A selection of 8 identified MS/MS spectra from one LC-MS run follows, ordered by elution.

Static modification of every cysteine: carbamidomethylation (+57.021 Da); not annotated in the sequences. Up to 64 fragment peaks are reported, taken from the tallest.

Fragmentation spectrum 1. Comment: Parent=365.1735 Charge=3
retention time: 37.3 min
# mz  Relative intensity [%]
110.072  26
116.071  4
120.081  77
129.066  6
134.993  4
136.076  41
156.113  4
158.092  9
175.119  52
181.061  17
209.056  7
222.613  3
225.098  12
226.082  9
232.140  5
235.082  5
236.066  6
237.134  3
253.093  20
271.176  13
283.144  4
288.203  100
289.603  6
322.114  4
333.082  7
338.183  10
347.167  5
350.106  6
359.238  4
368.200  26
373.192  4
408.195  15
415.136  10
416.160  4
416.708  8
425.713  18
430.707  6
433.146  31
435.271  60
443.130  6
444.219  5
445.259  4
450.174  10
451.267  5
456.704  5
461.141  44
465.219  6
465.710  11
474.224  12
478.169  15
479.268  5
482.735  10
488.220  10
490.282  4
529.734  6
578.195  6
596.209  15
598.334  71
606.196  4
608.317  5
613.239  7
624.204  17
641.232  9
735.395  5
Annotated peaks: 175.119 = y1 +R, 288.203 = y2 +L, 435.271 = y3 +F, 598.334 = y4 +Y, 735.395 = y5 +H, 368.200 = y5++, 425.713 = y6++ +D, 482.735 = y7++ +N, 158.092 = y1-NH3, 271.176 = y2-NH3, 416.708 = y6-H2O++, 474.224 = y7-NH3++, 226.082 = b2-H2O, 478.169 = b4-H2O, 641.232 = b5-H2O, 225.098 = int. DH-CO, 253.093 = int. DH, 416.160 = int. DHY, 110.072 = imm H, 120.081 = imm F, 136.076 = imm Y
Putative peptide: ENDHYFLR
Confidence in the match: confident
Not ruled out: n/a
Formula: C49H68N14O15
Precursor error: -0.2 ppm
Observed mass: 1092.499 Da

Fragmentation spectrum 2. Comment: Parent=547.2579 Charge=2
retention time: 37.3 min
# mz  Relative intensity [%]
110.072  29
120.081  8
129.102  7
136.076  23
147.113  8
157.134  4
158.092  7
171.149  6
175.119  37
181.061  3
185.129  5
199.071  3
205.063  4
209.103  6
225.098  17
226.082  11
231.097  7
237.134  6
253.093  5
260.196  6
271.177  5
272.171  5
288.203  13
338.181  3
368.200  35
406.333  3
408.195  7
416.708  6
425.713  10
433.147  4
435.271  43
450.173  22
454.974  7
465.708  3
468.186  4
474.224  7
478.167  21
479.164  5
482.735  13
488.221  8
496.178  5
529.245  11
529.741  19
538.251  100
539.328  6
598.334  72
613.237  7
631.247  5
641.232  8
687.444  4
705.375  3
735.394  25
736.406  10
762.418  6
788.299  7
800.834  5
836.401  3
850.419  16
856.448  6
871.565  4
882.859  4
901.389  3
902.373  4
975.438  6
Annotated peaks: 175.119 = y1 +R, 288.203 = y2 +L, 435.271 = y3 +F, 598.334 = y4 +Y, 735.394 = y5 +H, 368.200 = y5++, 850.419 = y6 +D, 425.713 = y6++, 482.735 = y7++ +N, 496.178 = b4, 158.092 = y1-NH3, 271.177 = y2-NH3, 416.708 = y6-H2O++, 474.224 = y7-NH3++, 226.082 = b2-H2O, 478.167 = b4-H2O, 641.232 = b5-H2O, 788.299 = b6-H2O, 901.389 = b7-H2O, 902.373 = b7-NH3, 468.186 = a4, 538.251 = p-H2O++, 225.098 = int. DH-CO, 253.093 = int. DH, 110.072 = imm H, 120.081 = imm F, 136.076 = imm Y
Putative peptide: ENDHYFLR
Confidence in the match: confident
Not ruled out: n/a
Formula: C49H68N14O15
Precursor error: +2.2 ppm
Observed mass: 1092.501 Da

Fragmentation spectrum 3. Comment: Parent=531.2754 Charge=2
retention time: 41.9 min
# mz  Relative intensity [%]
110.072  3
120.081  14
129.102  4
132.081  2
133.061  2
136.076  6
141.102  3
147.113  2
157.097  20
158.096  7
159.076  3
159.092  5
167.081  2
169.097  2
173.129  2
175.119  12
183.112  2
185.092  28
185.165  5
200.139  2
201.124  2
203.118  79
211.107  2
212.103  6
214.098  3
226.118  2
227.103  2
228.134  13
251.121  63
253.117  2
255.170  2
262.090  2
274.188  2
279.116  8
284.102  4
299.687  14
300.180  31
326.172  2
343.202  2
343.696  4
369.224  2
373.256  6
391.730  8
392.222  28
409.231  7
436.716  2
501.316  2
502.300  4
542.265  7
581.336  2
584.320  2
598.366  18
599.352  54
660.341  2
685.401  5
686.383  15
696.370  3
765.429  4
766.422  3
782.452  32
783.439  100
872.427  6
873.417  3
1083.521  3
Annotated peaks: 175.119 = y1 +R, 274.188 = y2 +V, 373.256 = y3 +V, 502.300 = y4 +Q(+0.98), 599.352 = y5 +P, 300.180 = y5++, 686.383 = y6 +S, 343.696 = y6++, 783.439 = y7 +P, 392.222 = y7++, 279.116 = b2 +FM, 765.429 = y7-H2O, 251.121 = a2, 157.097 = int. PS-CO, 167.081 = int. PS-H2O, 185.092 = int. PS, 227.103 = int. PQ(+0.98), 326.172 = int. PQ(+0.98)V, 120.081 = imm F
Putative peptide: FMPSPQ(+0.98)VVR
Confidence in the match: confident
Not ruled out: n/a
Formula: C48H76N12O13S
Precursor error: -1.2 ppm
Observed mass: 1060.536 Da

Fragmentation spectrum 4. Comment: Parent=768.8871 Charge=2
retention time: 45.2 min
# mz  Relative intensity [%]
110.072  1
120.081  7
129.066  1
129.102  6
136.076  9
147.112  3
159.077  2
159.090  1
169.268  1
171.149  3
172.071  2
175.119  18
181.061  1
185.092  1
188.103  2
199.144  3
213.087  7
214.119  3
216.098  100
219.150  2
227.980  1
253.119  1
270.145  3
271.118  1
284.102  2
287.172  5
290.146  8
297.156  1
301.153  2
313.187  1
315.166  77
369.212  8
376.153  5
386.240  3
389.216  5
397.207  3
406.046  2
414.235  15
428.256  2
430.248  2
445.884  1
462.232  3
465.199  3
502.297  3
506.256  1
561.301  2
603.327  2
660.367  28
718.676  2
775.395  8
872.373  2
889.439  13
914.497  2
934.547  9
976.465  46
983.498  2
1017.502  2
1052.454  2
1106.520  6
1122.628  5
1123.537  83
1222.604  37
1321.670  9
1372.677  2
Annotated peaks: 175.119 = y1 +R, 290.146 = y2 +D, 389.216 = y3 +V, 502.297 = y4 +L, 660.367 = y6 +GT, 775.395 = y7 +N(+0.98), 889.439 = y8 +N, 976.465 = y9 +S, 1123.537 = y10 +F, 1222.604 = y11 +V, 1321.670 = y12 +V, 216.098 = b2 +TN, 315.166 = b3 +V, 414.235 = b4 +V, 561.301 = b5 +F, 1106.520 = y10-NH3, 297.156 = b3-H2O, 397.207 = b4-NH3, 188.103 = a2, 287.172 = a3, 386.240 = a4, 159.077 = int. GT, 171.149 = int. VV-CO, 199.144 = int. VV, 214.119 = int. NV, 313.187 = int. NVV, 120.081 = imm F
Putative peptide: TNVVFSNN(+0.98)GTLVDR
Confidence in the match: confident
Not ruled out: n/a
Formula: C65H105N19O24
Precursor error: +1.1 ppm
Observed mass: 1535.760 Da

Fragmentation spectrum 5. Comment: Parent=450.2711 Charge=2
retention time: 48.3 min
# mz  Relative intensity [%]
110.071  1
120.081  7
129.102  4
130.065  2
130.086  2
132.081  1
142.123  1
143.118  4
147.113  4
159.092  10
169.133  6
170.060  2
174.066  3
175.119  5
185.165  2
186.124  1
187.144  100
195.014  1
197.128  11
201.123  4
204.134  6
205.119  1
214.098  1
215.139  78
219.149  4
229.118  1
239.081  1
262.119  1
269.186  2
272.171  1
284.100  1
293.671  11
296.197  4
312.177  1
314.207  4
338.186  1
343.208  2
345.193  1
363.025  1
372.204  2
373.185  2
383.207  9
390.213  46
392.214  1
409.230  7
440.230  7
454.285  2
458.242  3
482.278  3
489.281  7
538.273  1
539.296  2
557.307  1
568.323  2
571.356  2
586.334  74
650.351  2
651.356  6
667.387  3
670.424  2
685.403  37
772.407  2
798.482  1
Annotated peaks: 147.113 = y1 +K, 204.134 = y2 +G, 390.213 = y3 +W, 489.281 = y4 +V, 586.334 = y5 +P, 293.671 = y5++, 685.403 = y6 +V, 343.208 = y6++, 798.482 = y7 +L, 215.139 = b2 +TL, 314.207 = b3 +V, 129.102 = y1-H2O, 130.086 = y1-NH3, 186.124 = y2-H2O, 372.204 = y3-H2O, 373.185 = y3-NH3, 197.128 = b2-H2O, 296.197 = b3-H2O, 187.144 = a2, 383.207 = int. PVW, 440.230 = int. PVWG, 482.278 = int. VPVW, 159.092 = imm W
Putative peptide: TLVPVWGK
Confidence in the match: confident
Not ruled out: n/a
Formula: C44H70N10O10
Precursor error: +0.0 ppm
Observed mass: 898.528 Da

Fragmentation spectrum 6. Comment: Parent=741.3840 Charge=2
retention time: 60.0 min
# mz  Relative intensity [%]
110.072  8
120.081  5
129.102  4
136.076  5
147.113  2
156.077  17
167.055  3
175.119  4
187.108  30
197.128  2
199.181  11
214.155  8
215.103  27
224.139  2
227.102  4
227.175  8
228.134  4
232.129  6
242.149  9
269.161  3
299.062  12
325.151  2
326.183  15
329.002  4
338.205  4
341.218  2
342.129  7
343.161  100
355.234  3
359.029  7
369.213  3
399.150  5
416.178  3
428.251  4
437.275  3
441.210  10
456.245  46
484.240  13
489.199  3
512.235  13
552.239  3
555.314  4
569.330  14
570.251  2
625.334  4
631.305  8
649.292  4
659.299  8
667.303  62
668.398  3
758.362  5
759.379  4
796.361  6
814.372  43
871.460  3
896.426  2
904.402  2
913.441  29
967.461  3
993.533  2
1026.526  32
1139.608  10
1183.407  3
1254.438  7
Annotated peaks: 156.077 = y1 +H, 269.161 = y2 +I, 326.183 = y3 +G, 441.210 = y4 +D, 570.251 = y5 +E, 667.303 = y6 +P, 814.372 = y7 +F, 913.441 = y8 +V, 1026.526 = y9 +I, 1139.608 = y10 +I, 215.103 = b2 +DV, 343.161 = b3 +Q, 456.245 = b4 +I, 569.330 = b5 +I, 668.398 = b6 +V, 552.239 = y5-H2O, 649.292 = y6-H2O, 796.361 = y7-H2O, 625.334 = y11-H2O++, 325.151 = b3-H2O, 187.108 = a2, 428.251 = a4, 199.181 = int. II-CO, 214.155 = int. QI-CO, 227.102 = int. PE, 227.175 = int. II, 228.134 = int. VQ, 242.149 = int. QI, 341.218 = int. VQI, 342.129 = int. PED, 355.234 = int. QII, 399.150 = int. PEDG, 489.199 = int. FPED, 512.235 = int. PEDGI, 110.072 = imm H, 120.081 = imm F
Putative peptide: DVQIIVFPEDGIH
Confidence in the match: confident
Not ruled out: n/a
Formula: C68H104N16O21
Precursor error: -1.9 ppm
Observed mass: 1480.753 Da

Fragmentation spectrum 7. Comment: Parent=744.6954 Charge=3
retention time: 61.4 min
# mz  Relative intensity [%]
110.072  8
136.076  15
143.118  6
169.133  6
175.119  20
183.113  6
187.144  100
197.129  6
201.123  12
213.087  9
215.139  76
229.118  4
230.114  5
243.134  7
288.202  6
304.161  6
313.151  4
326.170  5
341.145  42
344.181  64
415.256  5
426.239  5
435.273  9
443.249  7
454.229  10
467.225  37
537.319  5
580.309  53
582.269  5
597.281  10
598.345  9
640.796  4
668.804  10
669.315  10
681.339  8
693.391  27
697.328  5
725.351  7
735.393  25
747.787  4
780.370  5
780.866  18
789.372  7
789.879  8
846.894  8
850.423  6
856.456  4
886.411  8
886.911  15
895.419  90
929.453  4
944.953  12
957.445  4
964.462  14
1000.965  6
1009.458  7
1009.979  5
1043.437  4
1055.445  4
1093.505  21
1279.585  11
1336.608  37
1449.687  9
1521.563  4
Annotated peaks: 175.119 = y1 +R, 288.202 = y2 +L, 435.273 = y3 +F, 735.393 = y5 +HY, 850.423 = y6 +D, 964.462 = y7 +N, 1093.505 = y8 +E, 1279.585 = y9 +W, 1336.608 = y10 +G, 668.804 = y10++, 1449.687 = y11 +L, 725.351 = y11++, 789.372 = y12++ +Q, 846.894 = y13++ +D, 895.419 = y14++ +P, 944.953 = y15++ +V, 215.139 = b2 +TL, 344.181 = b3 +E, 443.249 = b4 +V, 780.370 = y12-H2O++, 780.866 = y12-NH3++, 886.411 = y14-H2O++, 886.911 = y14-NH3++, 1000.965 = y16-NH3++, 197.129 = b2-H2O, 326.170 = b3-H2O, 187.144 = a2, 415.256 = a4, 201.123 = int. EV-CO, 213.087 = int. PD, 229.118 = int. EV, 243.134 = int. LE, 341.145 = int. PDQ, 454.229 = int. PDQL, 697.328 = int. PDQLGW, 110.072 = imm H, 136.076 = imm Y, 789.879 = y12++ iso1
Putative peptide: TLEVPDQLGWENDHYFLR
Confidence in the match: confident
Not ruled out: n/a
Formula: C102H146N26O31
Precursor error: -0.2 ppm
Observed mass: 2231.064 Da

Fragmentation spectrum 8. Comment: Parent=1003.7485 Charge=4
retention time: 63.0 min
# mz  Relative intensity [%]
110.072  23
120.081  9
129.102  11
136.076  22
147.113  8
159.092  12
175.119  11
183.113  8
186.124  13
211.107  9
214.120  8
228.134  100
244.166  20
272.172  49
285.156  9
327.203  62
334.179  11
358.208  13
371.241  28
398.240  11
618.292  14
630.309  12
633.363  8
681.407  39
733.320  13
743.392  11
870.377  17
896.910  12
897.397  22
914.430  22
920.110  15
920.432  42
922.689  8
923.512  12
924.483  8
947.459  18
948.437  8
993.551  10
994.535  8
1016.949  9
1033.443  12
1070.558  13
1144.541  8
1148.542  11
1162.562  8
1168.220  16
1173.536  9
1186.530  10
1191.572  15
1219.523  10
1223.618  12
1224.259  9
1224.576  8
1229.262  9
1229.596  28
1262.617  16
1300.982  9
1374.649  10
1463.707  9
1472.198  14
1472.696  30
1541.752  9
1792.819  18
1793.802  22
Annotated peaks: 147.113 = y1 +K, 244.166 = y2 +P, 358.208 = y3 +N, 618.292 = y5 +ME, 733.320 = y6 +D, 870.377 = y7 +H, 1033.443 = y8 +Y, 1219.523 = y9 +W, 1792.819 = y14, 896.910 = y14++, 1144.541 = y19++, 1472.198 = y26++, 1191.572 = y32+++, 1229.262 = y33+++ +L, 228.134 = b2 +IN, 327.203 = b3 +V, 633.363 = b12++, 129.102 = y1-H2O, 211.107 = b2-NH3, 186.124 = int. NV-CO, 214.120 = int. NV, 285.156 = int. ANV, 398.240 = int. NVLA, 110.072 = imm H, 120.081 = imm F, 136.076 = imm Y, 159.092 = imm W, 1229.596 = y33+++ iso1, 1472.696 = y26++ iso1
Putative peptide: INVLAANVHHPVLGMTGSGIHTPLESFWYHDMENPK
Confidence in the match: fairly confident
Not ruled out: n/a
Formula: C181H271N49O51S2
Precursor error: +2.2 ppm
Observed mass: 4010.965 Da

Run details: Taxonomy: Homo sapiens. The fragmentation method was HCD.